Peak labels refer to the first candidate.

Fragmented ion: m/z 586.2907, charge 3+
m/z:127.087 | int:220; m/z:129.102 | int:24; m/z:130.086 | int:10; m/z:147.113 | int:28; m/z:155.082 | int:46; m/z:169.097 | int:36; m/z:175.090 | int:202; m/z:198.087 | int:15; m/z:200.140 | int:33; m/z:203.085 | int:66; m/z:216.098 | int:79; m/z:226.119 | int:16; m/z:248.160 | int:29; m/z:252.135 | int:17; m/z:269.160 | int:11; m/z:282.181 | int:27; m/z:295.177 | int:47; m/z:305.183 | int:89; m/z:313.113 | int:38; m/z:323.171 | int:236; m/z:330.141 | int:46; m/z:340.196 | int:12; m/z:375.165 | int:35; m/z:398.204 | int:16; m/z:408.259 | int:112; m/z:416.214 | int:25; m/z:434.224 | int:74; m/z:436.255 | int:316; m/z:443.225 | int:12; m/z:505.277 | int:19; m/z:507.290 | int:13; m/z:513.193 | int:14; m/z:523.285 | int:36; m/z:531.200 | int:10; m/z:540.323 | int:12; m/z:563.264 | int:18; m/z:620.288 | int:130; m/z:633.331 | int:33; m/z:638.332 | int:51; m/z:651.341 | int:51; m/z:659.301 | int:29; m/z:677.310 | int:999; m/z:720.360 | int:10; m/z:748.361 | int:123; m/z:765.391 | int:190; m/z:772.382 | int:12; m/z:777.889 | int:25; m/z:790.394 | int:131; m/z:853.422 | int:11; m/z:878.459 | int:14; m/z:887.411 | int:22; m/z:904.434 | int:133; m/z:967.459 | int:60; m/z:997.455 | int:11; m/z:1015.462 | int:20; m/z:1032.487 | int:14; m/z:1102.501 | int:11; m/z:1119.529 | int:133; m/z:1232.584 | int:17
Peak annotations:
y1 147.113
y2 248.160
y3 305.183
y4 434.224
y5 563.264
y6 620.288
y7 677.310
y8 790.394
y9 904.434
y10 1032.487
y11 1119.529
y16^2 777.889
b2 203.085
b7 638.332
b9 853.422
b10 967.459
y1-H2O 129.102
y1-NH3 130.086
y4-H2O 416.214
y7-H2O 659.301
y8-H2O 772.382
y9-NH3 887.411
y10-NH3 1015.462
y11-NH3 1102.501
y15-H2O^2 720.360
a2 175.090
internal-PG-CO 127.087
internal-PG 155.082
internal-PA 169.097
internal-SQ-H2O 198.087
internal-SQ 216.098
internal-GPA 226.119
internal-PGP 252.135
internal-PAI 282.181
internal-PGPA 323.171
internal-SQN 330.141
internal-PGPAI 436.255
internal-ISQN 443.225
internal-PGPAIS 523.285
Possible sequences:
1. AMPGPAISQNIGGEEGTK (prob. 0.99)
Elemental formula: C73H121N21O27S
Monoisotopic mass: 1755.8461 Da
Share of listed intensity explained: 81%
Bonds covered: 12 of 17
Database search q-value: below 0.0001
Taxon: Sordaria macrospora
Neutral mass: 1755.850 Da

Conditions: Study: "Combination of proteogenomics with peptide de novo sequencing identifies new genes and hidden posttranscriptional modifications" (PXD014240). Species sampled: Sordaria macrospora. Recorded for this sample: strain: R19027 (wild type); genotype: wild type; genome: PRJNA391581; material: mycelium; time: 7 days; medium: BMM liquid medium; method: trypsin digestion, pH 8. Protein cleavage by trypsin.